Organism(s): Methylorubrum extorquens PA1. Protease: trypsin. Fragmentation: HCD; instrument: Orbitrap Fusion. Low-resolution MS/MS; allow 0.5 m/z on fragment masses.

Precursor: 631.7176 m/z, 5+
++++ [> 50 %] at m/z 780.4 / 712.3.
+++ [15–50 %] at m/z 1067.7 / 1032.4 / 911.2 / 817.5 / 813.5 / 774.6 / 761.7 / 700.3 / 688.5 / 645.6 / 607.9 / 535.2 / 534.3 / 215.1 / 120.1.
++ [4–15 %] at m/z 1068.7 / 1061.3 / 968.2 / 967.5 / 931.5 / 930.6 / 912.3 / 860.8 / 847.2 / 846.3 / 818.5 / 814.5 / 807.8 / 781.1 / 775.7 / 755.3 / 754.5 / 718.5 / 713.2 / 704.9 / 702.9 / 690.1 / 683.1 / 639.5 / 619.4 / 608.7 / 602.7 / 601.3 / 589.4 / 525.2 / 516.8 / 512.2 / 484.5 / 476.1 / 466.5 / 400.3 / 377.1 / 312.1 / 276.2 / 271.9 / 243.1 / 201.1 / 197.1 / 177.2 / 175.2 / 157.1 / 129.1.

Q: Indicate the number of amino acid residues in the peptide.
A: 29 residues.

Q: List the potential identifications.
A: EISSSDVVGFAEITGDRNPIHLSEHFAAR, near certain

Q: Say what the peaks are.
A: 780.4: y21^3 or b22^3, 712.3: y19^3, 813.5: y22^3, 645.6: y17^3, 911.2: y16^2, 1067.7: y9, 215.1: a2, 688.5: y18^3, 1032.4: y18^2, 817.5: y7 or b8, 120.1: imm F, 607.9: y16^3, 700.3: b7-18, 930.6: y8, 860.8: y15^2, 601.3: y5 or b6-18, 175.2: y1, 639.5: y11^2 or y17-18^3, 1068.7: y9 iso1, 967.5: y17^2, 619.4: b6, 931.5: y8 iso1, 243.1: b2